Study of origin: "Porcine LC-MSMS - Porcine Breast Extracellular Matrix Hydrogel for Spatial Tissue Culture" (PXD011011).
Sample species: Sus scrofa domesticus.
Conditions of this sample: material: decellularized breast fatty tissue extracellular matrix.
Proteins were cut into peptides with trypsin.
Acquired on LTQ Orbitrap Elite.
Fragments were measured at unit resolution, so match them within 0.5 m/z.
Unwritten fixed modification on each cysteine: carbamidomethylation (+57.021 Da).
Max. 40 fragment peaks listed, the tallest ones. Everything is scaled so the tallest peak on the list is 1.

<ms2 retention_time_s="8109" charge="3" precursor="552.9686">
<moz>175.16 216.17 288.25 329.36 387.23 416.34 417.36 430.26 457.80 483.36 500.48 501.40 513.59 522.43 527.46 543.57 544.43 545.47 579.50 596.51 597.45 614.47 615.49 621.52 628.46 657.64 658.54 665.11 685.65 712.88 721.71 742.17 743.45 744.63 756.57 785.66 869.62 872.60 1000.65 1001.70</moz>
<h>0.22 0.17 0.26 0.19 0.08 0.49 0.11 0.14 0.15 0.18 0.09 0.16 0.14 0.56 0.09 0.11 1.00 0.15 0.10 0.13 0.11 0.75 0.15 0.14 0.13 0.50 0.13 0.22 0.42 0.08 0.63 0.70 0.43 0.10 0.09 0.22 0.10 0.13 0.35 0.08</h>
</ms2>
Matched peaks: 175.16 -> y1, 216.17 -> b2, 288.25 -> y2, 329.36 -> b3, 416.34 -> y3, 417.36 -> y3 isotope, 430.26 -> b4, 457.80 -> y7²⁺, 483.36 -> b5-H2O, 501.40 -> b5, 513.59 -> y8-H2O²⁺, 522.43 -> y8²⁺, 527.46 -> y4-NH3, 544.43 -> y4, 545.47 -> y4 isotope, 596.51 -> b6-H2O, 614.47 -> b6 or y10²⁺, 621.52 -> b11²⁺, 657.64 -> y5, 658.54 -> y5 isotope, 665.11 -> y11²⁺, 685.65 -> b12²⁺, 721.71 -> y12²⁺, 742.17 -> b13²⁺, 743.45 -> b7, 744.63 -> b7 isotope, 785.66 -> y6 or y13²⁺, 872.60 -> b8, 1000.65 -> b9, 1001.70 -> b9 isotope
Peptide matches:
* SQITALEEQLQQIR	confident, 99%
Modified residues: none
Precursor error: -0.2 ppm
Observed mass: 1655.884 Da
Specificity: one end was not made by the enzyme
Order not shown by the fragments: S1-Q2